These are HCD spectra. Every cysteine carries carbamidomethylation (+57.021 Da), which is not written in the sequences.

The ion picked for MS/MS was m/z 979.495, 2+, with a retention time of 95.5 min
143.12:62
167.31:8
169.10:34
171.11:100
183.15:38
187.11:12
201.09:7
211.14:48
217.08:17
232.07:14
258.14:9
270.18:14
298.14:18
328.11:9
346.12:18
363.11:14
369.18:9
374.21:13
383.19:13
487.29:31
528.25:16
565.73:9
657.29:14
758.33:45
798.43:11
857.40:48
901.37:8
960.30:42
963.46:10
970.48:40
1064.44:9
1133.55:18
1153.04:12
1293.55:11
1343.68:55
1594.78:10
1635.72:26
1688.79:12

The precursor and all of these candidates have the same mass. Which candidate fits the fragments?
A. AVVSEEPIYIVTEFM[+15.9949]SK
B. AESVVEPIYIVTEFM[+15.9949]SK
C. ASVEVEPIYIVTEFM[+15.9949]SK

The answer is AVVSEEPIYIVTEFM[+15.9949]SK, option A.

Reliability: firm, 99%
Interpreted peaks: {"b2": 171.11, "a2": 143.12, "y11": 1343.68, "int(PI)": 211.14, "y7": 857.40, "y6": 758.33, "y8": 970.48, "int(PI-CO)": 183.15, "int(VS-H2O)": 169.10, "int(PIYI)": 487.29, "y9": 1133.55, "int(SEE)": 346.12, "int(SE)": 217.08, "y4": 528.25, "y5": 657.29, "b3": 270.18, "int(PIY)": 374.21, "int(VS)": 187.11, "y14": 1688.79, "int(SEE-H2O)": 328.11}